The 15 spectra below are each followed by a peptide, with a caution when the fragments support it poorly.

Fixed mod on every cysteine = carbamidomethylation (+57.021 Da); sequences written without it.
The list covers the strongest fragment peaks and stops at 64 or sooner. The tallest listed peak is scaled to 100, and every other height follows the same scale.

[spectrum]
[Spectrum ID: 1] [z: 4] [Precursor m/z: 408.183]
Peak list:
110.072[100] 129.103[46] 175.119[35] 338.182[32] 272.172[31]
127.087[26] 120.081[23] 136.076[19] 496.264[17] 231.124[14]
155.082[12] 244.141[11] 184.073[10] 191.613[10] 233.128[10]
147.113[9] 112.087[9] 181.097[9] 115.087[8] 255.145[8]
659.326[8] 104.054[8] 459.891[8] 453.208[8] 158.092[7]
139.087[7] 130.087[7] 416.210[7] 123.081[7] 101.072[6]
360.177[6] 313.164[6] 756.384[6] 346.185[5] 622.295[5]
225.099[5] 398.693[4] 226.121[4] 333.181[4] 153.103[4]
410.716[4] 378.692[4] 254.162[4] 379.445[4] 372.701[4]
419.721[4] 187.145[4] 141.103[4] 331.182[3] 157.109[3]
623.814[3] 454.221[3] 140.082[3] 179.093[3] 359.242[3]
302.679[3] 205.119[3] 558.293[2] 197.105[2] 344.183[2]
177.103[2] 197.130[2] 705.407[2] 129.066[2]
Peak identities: 175.119 -> y1, 272.172 -> y2, 205.119 -> y3++, 496.264 -> y4, 659.326 -> y5, 756.384 -> y6, 378.692 -> y6++, 155.082 -> b2, 157.109 -> y1-H2O, 158.092 -> y1-NH3, 254.162 -> y2-H2O, 255.145 -> y2-NH3, 623.814 -> y10-H3PO4++, 127.087 -> a2, 197.105 -> int. SH-CO, 225.099 -> int. SH, 416.210 -> int. MQR, 101.072 -> Q immonium, 104.054 -> M immonium, 110.072 -> H immonium, 112.087 -> R-NH3 immonium, 136.076 -> Y immonium
Proposed peptide: GPMQRHS[Phospho]PYSHPR
Probability correct: 99%
Mods: phosphorylation on S7
Monoisotopic mass: 1628.7031 Da
Order taken from the database: G1-P2, M3-S7

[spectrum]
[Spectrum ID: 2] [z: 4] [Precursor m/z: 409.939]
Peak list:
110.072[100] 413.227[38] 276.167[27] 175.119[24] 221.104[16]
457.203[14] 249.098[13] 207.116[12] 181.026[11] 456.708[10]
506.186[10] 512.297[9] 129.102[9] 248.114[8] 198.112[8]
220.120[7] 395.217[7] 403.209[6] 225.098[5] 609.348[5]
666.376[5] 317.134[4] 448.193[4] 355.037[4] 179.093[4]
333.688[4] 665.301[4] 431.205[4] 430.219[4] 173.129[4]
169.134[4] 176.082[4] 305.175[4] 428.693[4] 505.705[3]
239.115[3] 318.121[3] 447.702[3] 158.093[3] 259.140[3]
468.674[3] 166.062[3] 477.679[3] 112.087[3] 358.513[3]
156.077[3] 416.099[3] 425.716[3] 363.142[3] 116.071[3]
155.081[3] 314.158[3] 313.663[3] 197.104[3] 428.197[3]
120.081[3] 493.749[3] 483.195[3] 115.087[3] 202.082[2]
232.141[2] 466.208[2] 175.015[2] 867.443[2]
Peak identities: 175.119 -> y1, 276.167 -> y2, 413.227 -> y3, 207.116 -> y3++, 512.297 -> y4, 609.348 -> y5, 305.175 -> y5++, 666.376 -> y6, 333.688 -> y6++, 867.443 -> y8, 158.093 -> y1-NH3, 259.140 -> y2-NH3, 395.217 -> y3-H2O, 198.112 -> y3-H2O++, 425.716 -> y8-NH3++, 493.749 -> y9-H2O++, 248.114 -> b2-H2O, 249.098 -> b2-NH3, 416.099 -> b3-NH3, 477.679 -> b8-NH3++, 506.186 -> b9-NH3++, 155.081 -> int. GP, 197.104 -> int. SH-CO, 202.082 -> int. SN, 221.104 -> int. HT-H2O, 225.098 -> int. SH, 239.115 -> int. HT, 110.072 -> H immonium, 112.087 -> R-NH3 immonium
Proposed peptide: QHS[Phospho]ISHSNGPVHTR
Probability correct: 40%
Close rivals: QHSIS[Phospho]HSNGPVHTR (confidence 35%); QHSISHS[Phospho]NGPVHTR (confidence 25%)

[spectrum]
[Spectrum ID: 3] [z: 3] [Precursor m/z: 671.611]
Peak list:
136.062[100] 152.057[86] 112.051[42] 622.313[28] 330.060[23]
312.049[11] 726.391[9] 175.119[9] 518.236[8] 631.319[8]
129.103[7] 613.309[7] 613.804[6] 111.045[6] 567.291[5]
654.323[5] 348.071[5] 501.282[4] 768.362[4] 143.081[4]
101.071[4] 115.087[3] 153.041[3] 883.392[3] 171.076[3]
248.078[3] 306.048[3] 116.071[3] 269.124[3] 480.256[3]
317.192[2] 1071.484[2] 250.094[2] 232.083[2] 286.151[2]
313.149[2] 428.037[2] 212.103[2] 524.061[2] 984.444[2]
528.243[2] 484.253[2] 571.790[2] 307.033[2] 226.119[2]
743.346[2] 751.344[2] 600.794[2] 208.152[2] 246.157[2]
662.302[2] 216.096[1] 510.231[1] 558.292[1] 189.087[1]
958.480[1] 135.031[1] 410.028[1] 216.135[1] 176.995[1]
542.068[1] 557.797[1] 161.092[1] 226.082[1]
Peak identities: -
Proposed peptide: no peptide assigned

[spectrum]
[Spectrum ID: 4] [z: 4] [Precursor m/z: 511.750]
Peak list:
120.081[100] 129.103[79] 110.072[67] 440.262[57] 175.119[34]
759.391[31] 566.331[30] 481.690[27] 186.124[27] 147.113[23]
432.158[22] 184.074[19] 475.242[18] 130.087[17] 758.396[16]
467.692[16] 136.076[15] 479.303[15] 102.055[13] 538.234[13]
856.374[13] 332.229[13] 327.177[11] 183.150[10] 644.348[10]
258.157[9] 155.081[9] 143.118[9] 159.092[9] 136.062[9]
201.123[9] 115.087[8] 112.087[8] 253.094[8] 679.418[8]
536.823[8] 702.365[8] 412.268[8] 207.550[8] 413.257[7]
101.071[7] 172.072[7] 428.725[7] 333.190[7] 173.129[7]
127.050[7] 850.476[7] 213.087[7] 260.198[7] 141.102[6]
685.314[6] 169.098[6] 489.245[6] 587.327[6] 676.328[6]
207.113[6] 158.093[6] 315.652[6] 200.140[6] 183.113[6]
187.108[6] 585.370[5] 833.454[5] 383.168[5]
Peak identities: -
Proposed peptide: no confident match

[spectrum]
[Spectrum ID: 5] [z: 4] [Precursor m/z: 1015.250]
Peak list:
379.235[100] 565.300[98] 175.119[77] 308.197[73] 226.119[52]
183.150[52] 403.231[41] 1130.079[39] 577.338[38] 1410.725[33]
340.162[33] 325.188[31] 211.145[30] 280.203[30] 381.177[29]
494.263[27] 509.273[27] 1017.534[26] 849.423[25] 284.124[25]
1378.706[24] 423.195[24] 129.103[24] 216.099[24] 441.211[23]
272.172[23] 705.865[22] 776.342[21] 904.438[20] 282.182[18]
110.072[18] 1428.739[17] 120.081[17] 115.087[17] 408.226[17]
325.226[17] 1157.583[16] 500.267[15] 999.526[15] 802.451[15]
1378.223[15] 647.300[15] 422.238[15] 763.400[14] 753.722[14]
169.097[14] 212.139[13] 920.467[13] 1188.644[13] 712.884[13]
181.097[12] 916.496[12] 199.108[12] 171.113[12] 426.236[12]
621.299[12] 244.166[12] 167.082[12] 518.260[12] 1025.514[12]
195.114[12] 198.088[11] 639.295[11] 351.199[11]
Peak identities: -
Proposed peptide: no confident match

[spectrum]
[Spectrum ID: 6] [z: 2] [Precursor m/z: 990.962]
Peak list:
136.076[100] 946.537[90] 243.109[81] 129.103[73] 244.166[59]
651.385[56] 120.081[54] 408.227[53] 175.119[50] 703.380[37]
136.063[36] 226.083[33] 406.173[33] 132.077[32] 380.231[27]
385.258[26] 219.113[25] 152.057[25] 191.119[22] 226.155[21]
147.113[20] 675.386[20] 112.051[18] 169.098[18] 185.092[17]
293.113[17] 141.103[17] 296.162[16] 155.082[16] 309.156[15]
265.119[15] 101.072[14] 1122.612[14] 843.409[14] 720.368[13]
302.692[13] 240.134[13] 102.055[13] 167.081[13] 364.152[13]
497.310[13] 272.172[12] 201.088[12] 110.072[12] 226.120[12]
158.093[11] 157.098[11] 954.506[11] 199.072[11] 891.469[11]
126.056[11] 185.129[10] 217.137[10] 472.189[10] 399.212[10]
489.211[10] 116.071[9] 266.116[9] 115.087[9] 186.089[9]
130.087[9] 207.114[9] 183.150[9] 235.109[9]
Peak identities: -
Proposed peptide: unidentified

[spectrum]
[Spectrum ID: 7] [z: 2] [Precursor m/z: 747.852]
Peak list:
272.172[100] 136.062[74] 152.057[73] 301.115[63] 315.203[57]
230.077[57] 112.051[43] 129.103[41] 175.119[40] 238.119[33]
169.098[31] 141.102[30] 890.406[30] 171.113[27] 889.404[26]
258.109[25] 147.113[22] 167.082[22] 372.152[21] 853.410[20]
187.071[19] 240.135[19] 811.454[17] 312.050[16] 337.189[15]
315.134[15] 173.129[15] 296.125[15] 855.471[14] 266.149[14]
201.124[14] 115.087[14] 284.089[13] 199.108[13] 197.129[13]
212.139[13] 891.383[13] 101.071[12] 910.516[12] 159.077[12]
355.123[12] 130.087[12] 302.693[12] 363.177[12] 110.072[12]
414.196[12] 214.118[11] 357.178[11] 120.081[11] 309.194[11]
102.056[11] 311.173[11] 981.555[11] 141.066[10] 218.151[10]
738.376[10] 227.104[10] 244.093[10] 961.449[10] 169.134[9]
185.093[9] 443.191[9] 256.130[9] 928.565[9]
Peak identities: 175.119 -> y1, 272.172 -> y2, 230.077 -> b2, 301.115 -> b3, 372.152 -> b4, 443.191 -> b5, 855.471 -> y8-H3PO4, 284.089 -> b3-NH3, 355.123 -> b4-NH3, 853.410 -> b9-NH3, 214.118 -> int. AAA, 258.109 -> int. DAA
Proposed peptide: NDAAAVNLTATT[Phospho]PR
Probability correct: 60%
Close rivals: NDAAAVNLT[Phospho]ATTPR (confidence 25%); NDAAAVNLTAT[Phospho]TPR (confidence 10%)

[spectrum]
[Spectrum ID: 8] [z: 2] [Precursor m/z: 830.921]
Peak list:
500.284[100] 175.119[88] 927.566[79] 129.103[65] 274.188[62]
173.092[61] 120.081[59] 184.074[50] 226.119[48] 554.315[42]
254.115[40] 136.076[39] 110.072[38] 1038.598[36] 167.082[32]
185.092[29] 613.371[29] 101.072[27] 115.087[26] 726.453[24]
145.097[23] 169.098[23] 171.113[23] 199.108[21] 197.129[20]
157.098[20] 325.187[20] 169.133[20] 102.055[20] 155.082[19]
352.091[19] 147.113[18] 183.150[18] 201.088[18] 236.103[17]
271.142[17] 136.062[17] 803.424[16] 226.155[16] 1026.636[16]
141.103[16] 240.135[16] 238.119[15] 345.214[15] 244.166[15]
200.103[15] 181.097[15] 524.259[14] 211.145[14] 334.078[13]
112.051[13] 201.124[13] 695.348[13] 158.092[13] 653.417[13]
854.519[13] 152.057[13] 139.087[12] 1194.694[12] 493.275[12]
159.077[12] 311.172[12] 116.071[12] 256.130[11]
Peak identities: 175.119 -> y1, 500.284 -> y4, 613.371 -> y5, 726.453 -> y6, 854.519 -> y7, 1038.598 -> y9, 695.348 -> y12++, 173.092 -> b2, 158.092 -> y1-NH3, 554.315 -> y10-H3PO4++, 155.082 -> b2-H2O, 145.097 -> a2, 244.166 -> a3, 334.078 -> int. PSS[Phospho]-H2O, 352.091 -> int. PSS[Phospho], 101.072 -> Q immonium
Proposed peptide: TAVPSS[Phospho]PSQLLPLDR
Probability correct: 90%
Close rivals: TAVPS[Phospho]SPSQLLPLDR (confidence 5%)
Mods: phosphorylation on S6
Monoisotopic mass: 1659.8233 Da
Order taken from the database: T1-A2, P4-S6, P7-S8, P12-D14

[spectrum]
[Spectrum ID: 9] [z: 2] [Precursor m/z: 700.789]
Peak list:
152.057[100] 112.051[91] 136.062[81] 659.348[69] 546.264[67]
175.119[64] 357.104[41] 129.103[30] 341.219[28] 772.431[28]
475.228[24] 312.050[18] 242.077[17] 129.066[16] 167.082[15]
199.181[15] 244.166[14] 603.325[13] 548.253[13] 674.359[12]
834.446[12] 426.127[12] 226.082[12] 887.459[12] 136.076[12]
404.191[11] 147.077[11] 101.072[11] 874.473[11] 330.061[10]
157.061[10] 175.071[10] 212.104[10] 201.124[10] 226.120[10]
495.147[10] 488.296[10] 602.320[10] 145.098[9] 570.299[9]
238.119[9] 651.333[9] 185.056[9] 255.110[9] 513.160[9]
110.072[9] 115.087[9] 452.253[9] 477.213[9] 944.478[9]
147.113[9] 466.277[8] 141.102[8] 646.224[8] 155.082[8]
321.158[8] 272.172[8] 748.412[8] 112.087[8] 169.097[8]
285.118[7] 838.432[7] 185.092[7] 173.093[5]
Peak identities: 175.119 -> y1, 404.191 -> y3, 475.228 -> y4, 546.264 -> y5, 659.348 -> y6, 772.431 -> y7, 887.459 -> y8, 944.478 -> y9, 175.071 -> b2, 157.061 -> b2-H2O, 147.077 -> a2, 112.087 -> R-NH3 immonium
Proposed peptide: SSS[Phospho]DGDIIAANDR
Probability correct: 75%
Close rivals: SS[Phospho]SDGDIIAANDR (confidence 15%); S[Phospho]SSDGDIIAANDR (confidence 10%)

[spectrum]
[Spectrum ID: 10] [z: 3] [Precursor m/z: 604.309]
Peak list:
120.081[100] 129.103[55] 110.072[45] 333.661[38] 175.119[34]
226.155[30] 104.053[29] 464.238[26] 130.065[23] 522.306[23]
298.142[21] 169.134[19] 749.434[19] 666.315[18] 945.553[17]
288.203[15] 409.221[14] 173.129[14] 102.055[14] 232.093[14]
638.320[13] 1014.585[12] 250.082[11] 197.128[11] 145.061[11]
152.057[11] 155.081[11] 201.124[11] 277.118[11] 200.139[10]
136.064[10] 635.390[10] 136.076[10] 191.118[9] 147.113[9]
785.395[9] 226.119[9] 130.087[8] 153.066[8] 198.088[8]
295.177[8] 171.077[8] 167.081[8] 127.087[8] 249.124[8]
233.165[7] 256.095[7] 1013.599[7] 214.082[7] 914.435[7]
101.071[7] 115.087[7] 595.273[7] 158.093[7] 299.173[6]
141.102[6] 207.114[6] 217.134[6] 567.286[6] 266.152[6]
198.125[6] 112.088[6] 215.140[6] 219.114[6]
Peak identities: 175.119 -> y1, 409.221 -> y3, 522.306 -> y4, 635.390 -> y5, 749.434 -> y6, 945.553 -> y8, 145.061 -> b2, 232.093 -> b3, 158.093 -> y1-NH3, 1014.585 -> y9-H3PO4, 214.082 -> b3-H2O, 102.055 -> E immonium, 112.088 -> R-NH3 immonium, 120.081 -> F immonium
Proposed peptide: SGSLEPKS[Phospho]PVNILSFR
Probability correct: 98%
Mods: phosphorylation on S8
Monoisotopic mass: 1809.9026 Da
Order taken from the database: S1-G2, L4-S8, P9-V10, S14-F15

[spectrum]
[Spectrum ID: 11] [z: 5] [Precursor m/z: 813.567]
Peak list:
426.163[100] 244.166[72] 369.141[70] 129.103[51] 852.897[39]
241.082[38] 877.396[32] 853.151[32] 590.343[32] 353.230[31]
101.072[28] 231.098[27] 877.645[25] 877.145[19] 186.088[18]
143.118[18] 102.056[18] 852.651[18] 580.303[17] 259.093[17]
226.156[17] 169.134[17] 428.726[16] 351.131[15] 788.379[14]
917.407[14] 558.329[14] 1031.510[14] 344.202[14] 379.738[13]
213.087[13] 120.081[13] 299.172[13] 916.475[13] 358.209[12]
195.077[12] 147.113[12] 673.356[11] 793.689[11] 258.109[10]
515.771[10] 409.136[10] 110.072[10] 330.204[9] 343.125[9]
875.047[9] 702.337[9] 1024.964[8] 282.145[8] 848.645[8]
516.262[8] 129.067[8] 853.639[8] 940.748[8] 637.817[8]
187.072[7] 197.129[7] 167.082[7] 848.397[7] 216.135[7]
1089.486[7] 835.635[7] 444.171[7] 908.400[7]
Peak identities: -
Proposed peptide: not identified

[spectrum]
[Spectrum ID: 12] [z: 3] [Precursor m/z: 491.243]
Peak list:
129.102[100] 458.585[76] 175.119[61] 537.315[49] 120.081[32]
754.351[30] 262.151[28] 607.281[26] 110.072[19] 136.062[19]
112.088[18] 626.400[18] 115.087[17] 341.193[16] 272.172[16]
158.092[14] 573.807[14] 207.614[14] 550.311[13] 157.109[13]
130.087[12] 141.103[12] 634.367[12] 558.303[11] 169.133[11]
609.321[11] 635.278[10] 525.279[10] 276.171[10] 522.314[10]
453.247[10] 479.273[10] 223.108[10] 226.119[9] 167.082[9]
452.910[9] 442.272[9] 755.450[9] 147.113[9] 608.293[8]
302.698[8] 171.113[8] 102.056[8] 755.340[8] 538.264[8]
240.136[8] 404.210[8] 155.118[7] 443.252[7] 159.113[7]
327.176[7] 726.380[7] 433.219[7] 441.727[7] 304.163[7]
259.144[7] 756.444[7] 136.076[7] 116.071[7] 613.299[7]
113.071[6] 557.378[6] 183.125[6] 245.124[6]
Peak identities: 175.119 -> y1, 479.273 -> b5, 240.136 -> b5++, 550.311 -> b6, 157.109 -> y1-H2O, 158.092 -> y1-NH3, 341.193 -> y3-H3PO4, 525.279 -> y10-H3PO4++, 573.807 -> y11-H3PO4++, 609.321 -> y12-H3PO4++, 522.314 -> a6, 458.585 -> prec-H3PO4+++, 226.119 -> int. PGA, 102.056 -> E immonium, 112.088 -> R-NH3 immonium
Proposed peptide: RAPPGAPTREPS[Phospho]R
Probability correct: 75%
Close rivals: RAPPGAPT[Phospho]REPSR (confidence 25%)

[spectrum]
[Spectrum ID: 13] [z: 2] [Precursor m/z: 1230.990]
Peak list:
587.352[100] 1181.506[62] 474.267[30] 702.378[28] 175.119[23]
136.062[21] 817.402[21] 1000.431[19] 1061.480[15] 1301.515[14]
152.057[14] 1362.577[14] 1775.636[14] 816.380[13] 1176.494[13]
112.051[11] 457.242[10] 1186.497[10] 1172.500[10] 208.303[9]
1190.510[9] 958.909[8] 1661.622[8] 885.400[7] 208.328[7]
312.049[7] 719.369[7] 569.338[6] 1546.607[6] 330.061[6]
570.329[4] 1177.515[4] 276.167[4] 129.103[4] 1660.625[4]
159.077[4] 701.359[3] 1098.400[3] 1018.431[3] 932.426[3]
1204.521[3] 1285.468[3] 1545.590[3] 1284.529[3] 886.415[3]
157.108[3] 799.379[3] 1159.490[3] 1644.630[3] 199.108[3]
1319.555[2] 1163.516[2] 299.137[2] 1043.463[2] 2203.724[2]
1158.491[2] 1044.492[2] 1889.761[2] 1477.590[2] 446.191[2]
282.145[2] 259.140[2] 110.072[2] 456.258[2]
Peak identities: 175.119 -> y1, 276.167 -> y2, 474.267 -> y4, 587.352 -> y5, 702.378 -> y6, 817.402 -> y7, 932.426 -> y8, 1061.480 -> y9, 1176.494 -> y10, 1362.577 -> y12, 1477.590 -> y13, 1644.630 -> y14, 159.077 -> b2, 446.191 -> b5, 701.359 -> b7, 816.380 -> b8, 1098.400 -> b10, 157.108 -> y1-H2O, 259.140 -> y2-NH3, 456.258 -> y4-H2O, 457.242 -> y4-NH3, 569.338 -> y5-H2O, 570.329 -> y5-NH3, 1043.463 -> y9-H2O, 1158.491 -> y10-H2O, 1159.490 -> y10-NH3, 1546.607 -> y14-H3PO4, 1661.622 -> y15-H3PO4, 958.909 -> y17-H3PO4++, 299.137 -> b4-H2O, 885.400 -> b9-H3PO4, 1000.431 -> b10-H3PO4, 1186.497 -> b12-H3PO4, 1301.515 -> b13-H3PO4, 1545.590 -> b15-H3PO4, 1660.625 -> b16-H3PO4, 1775.636 -> b17-H3PO4, 1181.506 -> prec-H3PO4++, 199.108 -> int. PT, 886.415 -> b9-H3PO4 isotope, 1177.515 -> y10 isotope
Proposed peptide: SASAEVRDS[Phospho]DADDEDDDLPTTR as its M+1 isotope
Probability correct: 99%
Mods: phosphorylation on S9
Monoisotopic mass: 2458.9609 Da
Order taken from the database: S1-A2, S3-E5, V6-R7, A11-D12, P19-T20

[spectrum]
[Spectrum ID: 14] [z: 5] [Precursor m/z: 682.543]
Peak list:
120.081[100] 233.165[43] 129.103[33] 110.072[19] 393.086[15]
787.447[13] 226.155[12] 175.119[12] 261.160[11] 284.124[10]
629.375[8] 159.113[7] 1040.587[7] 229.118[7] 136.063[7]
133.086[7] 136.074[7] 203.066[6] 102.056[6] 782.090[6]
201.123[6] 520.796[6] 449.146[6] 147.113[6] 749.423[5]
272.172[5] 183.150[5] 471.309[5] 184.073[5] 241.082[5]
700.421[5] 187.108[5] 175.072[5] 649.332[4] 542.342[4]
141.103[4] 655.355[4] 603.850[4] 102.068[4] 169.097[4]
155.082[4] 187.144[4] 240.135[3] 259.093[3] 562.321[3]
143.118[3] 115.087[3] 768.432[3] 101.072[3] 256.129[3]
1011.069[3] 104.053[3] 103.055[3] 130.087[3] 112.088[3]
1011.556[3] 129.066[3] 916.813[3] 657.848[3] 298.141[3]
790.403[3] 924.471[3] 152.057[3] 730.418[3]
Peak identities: -
Proposed peptide: no confident match

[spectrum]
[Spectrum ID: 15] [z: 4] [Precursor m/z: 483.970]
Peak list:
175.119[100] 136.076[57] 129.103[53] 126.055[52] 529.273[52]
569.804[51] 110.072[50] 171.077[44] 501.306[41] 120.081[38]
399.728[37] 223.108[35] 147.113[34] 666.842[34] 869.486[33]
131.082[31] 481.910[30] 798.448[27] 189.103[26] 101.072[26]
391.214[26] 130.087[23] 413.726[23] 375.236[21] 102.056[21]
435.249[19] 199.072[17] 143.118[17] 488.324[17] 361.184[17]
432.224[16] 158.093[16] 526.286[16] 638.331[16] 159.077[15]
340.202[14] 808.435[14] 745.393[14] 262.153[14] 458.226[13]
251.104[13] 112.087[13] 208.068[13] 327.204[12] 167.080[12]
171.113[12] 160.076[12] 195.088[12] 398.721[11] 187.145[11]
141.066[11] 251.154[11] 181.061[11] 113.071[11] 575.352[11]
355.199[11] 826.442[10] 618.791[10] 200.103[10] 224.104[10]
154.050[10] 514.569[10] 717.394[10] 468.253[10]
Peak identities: 175.119 -> y1, 361.184 -> y3, 432.224 -> y4, 529.273 -> y5, 618.791 -> y11++, 158.093 -> y1-NH3, 808.435 -> y8-H3PO4, 526.286 -> y10-H3PO4++, 569.804 -> y11-H3PO4++, 638.331 -> y12-H3PO4++, 666.842 -> y13-H3PO4++, 199.072 -> b2-H2O, 102.056 -> a1, 101.072 -> Q immonium, 110.072 -> H immonium, 112.087 -> R-NH3 immonium
Proposed peptide: ESSAQGHSSRPIS[Phospho]PAADR
Probability correct: 65%
Close rivals: ESSAQGHSS[Phospho]RPISPAADR (confidence 25%); ESSAQGHS[Phospho]SRPISPAADR (confidence 5%)

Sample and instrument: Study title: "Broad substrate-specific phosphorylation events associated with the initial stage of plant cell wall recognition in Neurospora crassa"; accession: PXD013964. Organism(s): Neurospora crassa. Spectrometer: Q Exactive.